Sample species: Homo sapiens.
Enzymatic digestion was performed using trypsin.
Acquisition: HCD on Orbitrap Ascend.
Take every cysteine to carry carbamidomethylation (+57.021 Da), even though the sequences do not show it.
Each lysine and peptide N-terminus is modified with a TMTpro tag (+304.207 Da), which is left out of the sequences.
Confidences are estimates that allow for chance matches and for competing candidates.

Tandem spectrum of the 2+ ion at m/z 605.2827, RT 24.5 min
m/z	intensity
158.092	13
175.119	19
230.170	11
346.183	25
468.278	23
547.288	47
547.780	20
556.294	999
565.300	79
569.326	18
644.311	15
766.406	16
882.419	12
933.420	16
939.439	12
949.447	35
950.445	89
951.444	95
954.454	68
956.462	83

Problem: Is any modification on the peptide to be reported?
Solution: Yes, as follows: phosphorylation on S4.

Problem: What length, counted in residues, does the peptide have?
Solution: Number of residues: 7.

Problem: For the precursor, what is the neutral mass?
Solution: Using (m/z − 1.00728) × 2, the mass is 1208.551 Da.

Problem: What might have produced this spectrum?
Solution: YTQS[Phospho]NGR [98%]

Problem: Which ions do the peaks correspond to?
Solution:
158.092	y1-NH3
175.119	y1
346.183	y3
468.278	b1
556.294	prec-H3PO4²⁺
569.326	b2
644.311	y6-H3PO4
766.406	b4-H3PO4

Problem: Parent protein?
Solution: Proteasome subunit alpha-type 8 (PSMA8, Q8TAA3), residues 126 to 132 (not unique: other genes encoding it, 1).

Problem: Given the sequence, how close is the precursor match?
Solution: The calculated m/z equals 605.2829; accordingly, the error equals -0.3 ppm.

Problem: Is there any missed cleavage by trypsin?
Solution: It has none.